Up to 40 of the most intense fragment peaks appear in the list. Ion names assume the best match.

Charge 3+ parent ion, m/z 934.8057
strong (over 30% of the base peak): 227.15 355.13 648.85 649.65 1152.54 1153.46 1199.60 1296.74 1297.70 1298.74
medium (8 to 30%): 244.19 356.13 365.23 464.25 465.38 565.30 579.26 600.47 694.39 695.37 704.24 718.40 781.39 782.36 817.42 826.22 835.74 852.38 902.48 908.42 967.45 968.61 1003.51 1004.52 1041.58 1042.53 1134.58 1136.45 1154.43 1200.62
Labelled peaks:
  365.23 b4
  464.25 b5
  565.30 b6
  600.47 y11++
  648.85 y12++
  694.39 b7
  718.40 y6
  781.39 b8
  817.42 y15-NH3++ or y15-H2O++
  826.22 y15++
  852.38 b9
  902.48 y8
  967.45 b10
  1003.51 y9
  1004.52 y9 isotope
  1152.54 b12
  1153.46 b12 isotope
  1199.60 y11
  1200.62 y11 isotope
  1296.74 y12
  1297.70 y12 isotope
Candidates, best first:
#1 PPAVVTESADGQPEQPPVTAIAEELEK (prob. 99%)
Modified residues: none | Matched intensity: 57% | Cleavages seen: 13 of 26 | Measured neutral mass: 2801.395 Da | Cleavage: one end was not made by the enzyme

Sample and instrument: The sample derives from Arabidopsis thaliana. Sample conditions: genotype: DCS6 overexpression (YFP tag); treatment: immunoprecipitation bait DCS6 (YFP tag). The digest was prepared with trypsin. Precursors were fragmented using HCD; instrument: Orbitrap Fusion. Low-resolution MS/MS; allow 0.5 m/z on fragment masses.